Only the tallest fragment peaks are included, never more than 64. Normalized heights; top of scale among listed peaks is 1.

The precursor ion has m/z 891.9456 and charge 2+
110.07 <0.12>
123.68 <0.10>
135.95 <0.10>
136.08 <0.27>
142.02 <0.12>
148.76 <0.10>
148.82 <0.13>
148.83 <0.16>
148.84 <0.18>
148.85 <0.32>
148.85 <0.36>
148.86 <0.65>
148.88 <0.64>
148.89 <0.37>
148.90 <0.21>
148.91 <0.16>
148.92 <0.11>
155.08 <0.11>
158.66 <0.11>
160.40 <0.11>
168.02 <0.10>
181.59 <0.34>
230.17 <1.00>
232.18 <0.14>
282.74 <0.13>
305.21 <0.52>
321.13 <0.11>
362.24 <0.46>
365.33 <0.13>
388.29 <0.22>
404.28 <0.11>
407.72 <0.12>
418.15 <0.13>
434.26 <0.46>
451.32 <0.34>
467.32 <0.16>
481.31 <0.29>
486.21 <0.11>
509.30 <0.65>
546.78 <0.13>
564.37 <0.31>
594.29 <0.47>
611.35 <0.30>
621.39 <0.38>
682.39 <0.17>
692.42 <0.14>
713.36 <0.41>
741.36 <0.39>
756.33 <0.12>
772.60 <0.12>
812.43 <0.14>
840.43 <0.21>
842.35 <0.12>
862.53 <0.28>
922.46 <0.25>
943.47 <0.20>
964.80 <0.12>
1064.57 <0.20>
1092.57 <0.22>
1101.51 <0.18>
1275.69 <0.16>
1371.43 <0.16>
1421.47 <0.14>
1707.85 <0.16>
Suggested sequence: (+304.21)-EC(+57.02)FVC(+57.02)TAC(+57.02)K(+304.21)
Match confidence: 0.99
Lower-ranked matches: none found
Formula: C63[13C]14H125N15[15N]4O22S3
Cleavages seen: 7 of 8
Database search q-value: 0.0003
Protein: Four and a half LIM domains protein 2 (Fhl2, O70433)
Taxon: Mus musculus
Measured neutral mass: 1781.877 Da
Residues the ladder does not order: C5-T6
Fragment assignments:
451.32: y1
611.35: y2
682.39: y3
943.47: y5
434.26: b1
594.29: b2
741.36: b3
840.43: b4
1101.51: b6
713.36: a3
812.43: a4
305.21: intact tag

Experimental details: The biological source of the sample is Mus musculus. Recorded for this sample: material: chondrocytes; extract: total protein (unenriched); fraction: 06. The digest was prepared with trypsin. The instrument in this experiment was Orbitrap Fusion Lumos.